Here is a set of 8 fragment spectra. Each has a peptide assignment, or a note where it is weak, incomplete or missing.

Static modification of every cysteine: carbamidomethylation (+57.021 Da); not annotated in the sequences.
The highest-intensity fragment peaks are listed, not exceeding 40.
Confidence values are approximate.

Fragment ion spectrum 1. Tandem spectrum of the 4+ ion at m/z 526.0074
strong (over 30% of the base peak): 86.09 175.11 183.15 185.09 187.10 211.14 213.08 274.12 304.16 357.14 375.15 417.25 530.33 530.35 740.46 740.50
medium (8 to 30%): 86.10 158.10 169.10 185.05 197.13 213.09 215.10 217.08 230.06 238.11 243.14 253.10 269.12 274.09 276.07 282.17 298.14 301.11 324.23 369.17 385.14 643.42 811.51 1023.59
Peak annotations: 304.16 y2 | 417.25 y3 | 530.33 y4 | 643.42 y5 | 740.46 y6 | 811.51 y7 | 1023.59 y9 | 215.10 b2 | 298.14 b3-H2O | 187.10 a2 | 375.15 int(TTGD)
Candidates:
#1 DVTTGDTLCDPDAPIILER (90%)
Formula: C88H145N23O34S; Monoisotopic mass: 2100.0045 Da; Cleavages seen: 8 of 18

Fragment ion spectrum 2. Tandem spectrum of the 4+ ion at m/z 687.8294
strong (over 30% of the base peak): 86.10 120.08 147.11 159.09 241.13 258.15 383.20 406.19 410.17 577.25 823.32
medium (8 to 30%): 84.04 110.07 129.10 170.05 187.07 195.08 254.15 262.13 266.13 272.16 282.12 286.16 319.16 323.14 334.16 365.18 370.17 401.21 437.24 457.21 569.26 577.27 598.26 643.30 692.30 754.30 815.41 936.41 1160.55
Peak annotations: 147.11 y1 | 319.16 y3 | 406.19 y4 | 577.25 y6 | 823.32 y8 | 936.41 y9 | 286.16 b2 | 195.08 y4-NH3++ | 815.41 b7-H2O | 258.15 a2 | 187.07 int(EG) | 282.12 int(SGH) | 323.14 int(GHQ) | 410.17 int(SGHQ) | 84.04 imm. E-H2O | 86.10 imm. L/I | 110.07 imm. H | 120.08 imm. F | 159.09 imm. W
Candidates:
#1 WVEGLTFIGESASGHQILMDGNSGDK (90%)
Formula: C119H182N32O41S; Monoisotopic mass: 2747.2861 Da; Cleavages seen: 7 of 25

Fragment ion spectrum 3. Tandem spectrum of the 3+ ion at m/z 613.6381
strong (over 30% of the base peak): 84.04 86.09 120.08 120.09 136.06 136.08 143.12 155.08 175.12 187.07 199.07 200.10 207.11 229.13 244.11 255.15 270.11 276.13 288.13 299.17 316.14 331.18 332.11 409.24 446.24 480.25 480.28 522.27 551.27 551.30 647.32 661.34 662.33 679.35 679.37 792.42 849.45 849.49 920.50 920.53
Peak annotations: 175.12 y1 | 480.25 y4 | 551.30 y5 | 679.35 y6 | 849.45 y8 | 920.50 y9 | 187.07 b2 | 229.13 y2-NH3 | 662.33 y6-NH3 | 299.17 int(GLQ) | 84.04 imm. E-H2O | 86.09 imm. L/I | 120.08 imm. F | 136.08 imm. Y
Candidates:
#1 GEFQADTAVAGLQAAYAR (90%)
Formula: C80H123N23O27; Monoisotopic mass: 1837.8959 Da; Cleavages seen: 7 of 17

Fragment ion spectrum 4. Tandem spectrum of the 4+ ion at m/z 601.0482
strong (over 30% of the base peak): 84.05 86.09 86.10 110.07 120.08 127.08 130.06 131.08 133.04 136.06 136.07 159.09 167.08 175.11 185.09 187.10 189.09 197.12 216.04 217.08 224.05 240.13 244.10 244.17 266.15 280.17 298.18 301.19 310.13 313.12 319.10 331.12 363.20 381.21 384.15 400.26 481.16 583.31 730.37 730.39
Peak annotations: 244.17 y2 | 301.19 y3 | 400.26 y4 | 730.37 y7 | 280.17 int(PSL-H2O) | 298.18 int(PSL) | 86.09 imm. L/I | 159.09 imm. W
Candidates:
#1 LAPSLTLGCGSWGGNSISENVGPK (60%)

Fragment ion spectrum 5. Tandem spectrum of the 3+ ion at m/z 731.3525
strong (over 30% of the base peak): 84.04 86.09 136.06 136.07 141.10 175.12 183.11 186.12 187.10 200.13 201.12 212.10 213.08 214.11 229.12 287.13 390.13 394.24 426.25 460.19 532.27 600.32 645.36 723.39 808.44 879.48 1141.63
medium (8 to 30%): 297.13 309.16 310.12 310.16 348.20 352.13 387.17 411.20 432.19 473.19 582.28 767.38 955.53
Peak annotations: 175.12 y1 | 532.27 y5 | 645.36 y6 | 808.44 y7 | 879.48 y8 | 229.12 b2 | 201.12 a2 | 309.16 int(PPN) | 86.09 imm. L/I
Candidates:
#1 DLGNM[Oxidation]PPNICNAAYLASQAR (90%)
Formula: C91H146N28O31S2; Monoisotopic mass: 2191.0150 Da; Cleavages seen: 6 of 19

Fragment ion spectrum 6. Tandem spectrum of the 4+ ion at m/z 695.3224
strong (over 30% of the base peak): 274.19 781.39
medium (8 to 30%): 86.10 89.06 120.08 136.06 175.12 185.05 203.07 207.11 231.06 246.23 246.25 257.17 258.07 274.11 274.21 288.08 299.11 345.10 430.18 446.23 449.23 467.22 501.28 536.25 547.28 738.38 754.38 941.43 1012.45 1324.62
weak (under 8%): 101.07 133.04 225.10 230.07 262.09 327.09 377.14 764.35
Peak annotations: 175.12 y1 | 274.19 y2 | 446.23 y4 | 547.28 y5 | 781.39 y7 | 941.43 y8 | 1012.45 y9 | 231.06 b2 | 288.08 b3 | 345.10 b4 | 1324.62 b13 | 764.35 y7-NH3 | 327.09 b4-H2O | 203.07 a2 | 225.10 int(SH) | 467.22 int(SHIE) | 86.10 imm. L/I | 101.07 imm. Q | 133.04 imm. C(cam)
Candidates:
#1 DDGGLAETVSHIESIGGQACSFTGDVR (90%)
Formula: C114H180N34O45S; Monoisotopic mass: 2777.2563 Da; Cleavages seen: 11 of 26

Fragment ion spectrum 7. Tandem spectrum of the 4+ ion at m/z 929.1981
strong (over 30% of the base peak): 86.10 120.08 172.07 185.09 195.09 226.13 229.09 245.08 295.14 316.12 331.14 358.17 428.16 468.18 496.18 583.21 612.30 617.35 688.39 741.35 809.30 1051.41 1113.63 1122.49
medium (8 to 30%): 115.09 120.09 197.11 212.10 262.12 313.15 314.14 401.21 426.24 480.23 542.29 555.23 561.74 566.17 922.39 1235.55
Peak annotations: 617.35 y5 | 688.39 y6 | 1113.63 y10 | 245.08 b2 | 496.18 b4 | 583.21 b5 | 809.30 b7 | 922.39 b8 | 1122.49 b10 | 561.74 b10++ | 1235.55 b11 | 566.17 b5-NH3 | 185.09 int(SP) | 229.09 int(NGG) | 314.14 int(SPE) | 612.30 int(PQSLAD) | 86.10 imm. L/I | 120.08 imm. F
Candidates:
#1 DENHSPELEALQTGLNGGFFNTNDPQSLADEILK (90%)
Formula: C160H245N43O59; Monoisotopic mass: 3712.7493 Da; Cleavages seen: 10 of 33

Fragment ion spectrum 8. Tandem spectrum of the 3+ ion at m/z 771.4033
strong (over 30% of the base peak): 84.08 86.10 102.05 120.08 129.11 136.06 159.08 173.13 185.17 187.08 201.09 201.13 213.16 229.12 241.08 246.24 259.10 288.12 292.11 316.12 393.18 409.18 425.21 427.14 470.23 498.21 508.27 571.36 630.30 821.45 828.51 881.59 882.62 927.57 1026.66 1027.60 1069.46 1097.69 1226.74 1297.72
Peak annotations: 828.51 y7 | 927.57 y8 | 1297.72 y12 | 213.16 b2 | 185.17 a2 | 84.08 imm. K-NH3 | 86.10 imm. L/I | 102.05 imm. E
Candidates:
#1 LVTGEEEEGAAEAVVESVLRPK (60%)

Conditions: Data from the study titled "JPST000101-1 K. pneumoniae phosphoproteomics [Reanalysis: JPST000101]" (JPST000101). Species: Klebsiella pneumoniae. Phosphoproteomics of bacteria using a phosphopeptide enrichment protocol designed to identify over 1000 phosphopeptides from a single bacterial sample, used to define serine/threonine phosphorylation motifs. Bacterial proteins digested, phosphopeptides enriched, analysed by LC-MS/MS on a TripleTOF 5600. The digesting enzyme was trypsin. MS/MS acquired on TripleTOF 5600.